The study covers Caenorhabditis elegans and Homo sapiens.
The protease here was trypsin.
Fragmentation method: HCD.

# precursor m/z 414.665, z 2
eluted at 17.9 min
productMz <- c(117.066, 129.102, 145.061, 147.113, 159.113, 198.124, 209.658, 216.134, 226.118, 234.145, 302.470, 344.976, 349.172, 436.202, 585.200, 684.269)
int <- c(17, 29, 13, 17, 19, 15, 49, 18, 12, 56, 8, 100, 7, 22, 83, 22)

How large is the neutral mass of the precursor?
First m/z − 1.00728, then × 2: 827.315 Da.

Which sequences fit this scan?
- GSVC[Methylthio]SDSK, 99%

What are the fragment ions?
- y1, 147.113
- y2, 234.145
- y3, 349.172
- y4, 436.202
- y5, 585.200
- y6, 684.269
- b2, 145.061
- y1-H2O, 129.102
- b3-H2O, 226.118
- a2, 117.066
- a3, 216.134

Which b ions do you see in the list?
b2.